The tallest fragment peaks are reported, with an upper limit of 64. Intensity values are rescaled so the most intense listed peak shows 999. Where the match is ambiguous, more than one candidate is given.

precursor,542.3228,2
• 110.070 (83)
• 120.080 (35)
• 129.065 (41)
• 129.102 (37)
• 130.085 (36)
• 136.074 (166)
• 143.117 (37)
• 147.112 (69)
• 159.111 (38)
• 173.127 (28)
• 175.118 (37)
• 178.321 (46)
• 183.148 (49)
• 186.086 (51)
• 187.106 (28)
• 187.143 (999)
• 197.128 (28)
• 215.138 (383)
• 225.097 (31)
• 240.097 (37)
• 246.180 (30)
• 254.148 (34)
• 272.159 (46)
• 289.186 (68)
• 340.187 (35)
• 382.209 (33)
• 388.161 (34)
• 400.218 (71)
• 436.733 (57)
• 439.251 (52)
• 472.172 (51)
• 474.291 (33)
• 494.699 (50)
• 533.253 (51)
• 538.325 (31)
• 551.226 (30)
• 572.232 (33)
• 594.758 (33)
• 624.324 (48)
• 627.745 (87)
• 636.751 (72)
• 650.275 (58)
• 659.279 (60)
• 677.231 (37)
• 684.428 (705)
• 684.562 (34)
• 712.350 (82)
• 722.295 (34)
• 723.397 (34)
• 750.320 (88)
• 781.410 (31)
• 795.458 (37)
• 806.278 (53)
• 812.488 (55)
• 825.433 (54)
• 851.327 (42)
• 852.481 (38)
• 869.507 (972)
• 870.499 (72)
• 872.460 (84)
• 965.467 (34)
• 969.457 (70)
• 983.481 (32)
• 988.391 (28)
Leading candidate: TLGQPLEVVK
Estimated confidence: firm
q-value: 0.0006 | Residues the ladder does not order: T1-L2, P5-L6, E7-V8
Ions assigned:
mz,ion
129.102,y1-H2O
130.085,y1-NH3
147.112,y1
186.086,int. GQ
187.143,a2
197.128,b2-H2O
215.138,b2
246.180,y2
254.148,b3-H2O
272.159,b3
340.187,int. PLE
382.209,b4-H2O
400.218,b4
439.251,int. PLEV
474.291,y4
538.325,int. PLEVV
684.428,y6
795.458,y7-NH3
812.488,y7
852.481,y8-NH3
869.507,y8

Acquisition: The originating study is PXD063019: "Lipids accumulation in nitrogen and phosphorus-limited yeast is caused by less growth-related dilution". The study's record names Yarrowia lipolytica and Rhodotorula toruloides. Proteolytic enzyme: trypsin. Fragmentation method: HCD.